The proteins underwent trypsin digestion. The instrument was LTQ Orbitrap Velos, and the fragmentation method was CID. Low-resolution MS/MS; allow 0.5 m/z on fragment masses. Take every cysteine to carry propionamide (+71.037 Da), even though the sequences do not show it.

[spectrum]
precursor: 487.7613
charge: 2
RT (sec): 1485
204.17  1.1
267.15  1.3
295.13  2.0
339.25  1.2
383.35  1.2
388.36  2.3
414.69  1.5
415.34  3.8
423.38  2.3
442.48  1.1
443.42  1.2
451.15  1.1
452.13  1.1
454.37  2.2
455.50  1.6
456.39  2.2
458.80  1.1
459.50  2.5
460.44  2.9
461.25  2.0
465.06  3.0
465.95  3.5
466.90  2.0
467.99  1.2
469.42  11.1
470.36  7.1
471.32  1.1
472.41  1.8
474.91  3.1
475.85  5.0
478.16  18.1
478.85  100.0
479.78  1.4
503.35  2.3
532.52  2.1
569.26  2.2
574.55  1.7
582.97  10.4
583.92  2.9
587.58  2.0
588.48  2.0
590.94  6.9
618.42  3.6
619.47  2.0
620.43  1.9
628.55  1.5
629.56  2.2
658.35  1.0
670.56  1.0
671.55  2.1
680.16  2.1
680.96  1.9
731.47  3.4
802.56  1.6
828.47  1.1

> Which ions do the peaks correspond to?
388.36 -> y3, 423.38 -> y7 2+, 454.37 -> b4-H2O, 478.85 -> prec-H2O 2+, 503.35 -> y4, 569.26 -> b5-H2O, 618.42 -> y5, 731.47 -> y6

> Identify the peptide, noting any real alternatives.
{"ENLDDIKK": "99%"}